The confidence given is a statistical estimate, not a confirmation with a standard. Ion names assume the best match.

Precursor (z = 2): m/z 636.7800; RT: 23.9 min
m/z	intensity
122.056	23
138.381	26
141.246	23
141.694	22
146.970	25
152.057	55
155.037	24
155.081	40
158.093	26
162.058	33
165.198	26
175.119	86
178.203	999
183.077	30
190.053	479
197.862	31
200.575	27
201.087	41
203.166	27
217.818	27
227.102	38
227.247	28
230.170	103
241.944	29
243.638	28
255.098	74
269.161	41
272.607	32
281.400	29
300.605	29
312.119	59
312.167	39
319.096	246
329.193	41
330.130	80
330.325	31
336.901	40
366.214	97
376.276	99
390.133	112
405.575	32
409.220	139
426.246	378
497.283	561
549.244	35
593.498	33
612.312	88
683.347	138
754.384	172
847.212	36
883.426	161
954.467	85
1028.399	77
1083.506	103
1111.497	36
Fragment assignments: 175.119: y1, 329.193: y3, 426.246: y4, 497.283: y5, 612.312: y6, 683.347: y7, 754.384: y8, 883.426: y9, 954.467: y10, 1083.506: y11, 190.053: b1, 319.096: b2, 390.133: b3, 158.093: y1-NH3, 312.167: y3-NH3, 409.220: y4-NH3, 255.098: b2-CH4SO, 162.058: a1, 155.081: internal-PG, 183.077: internal-EA-H2O, 201.087: internal-EA, 312.119: internal-EAE-H2O, 330.130: internal-EAE
Proposed peptide: (ac)-M(ox)EAEAADAPPGR
ID confidence: very strong, 99%
Mods: acetylation on the N-terminus and oxidation on M1
Molecular formula: C51H81N15O21S
Monoisotopic mass: 1271.5452 Da
Explained intensity: 59%
Backbone bonds with an ion: 10 of 11
Order taken from the database: P10-G11

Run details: The specimen is from Mus musculus. Digestion: trypsin. Spectra were recorded on Orbitrap Fusion Lumos using HCD fragmentation.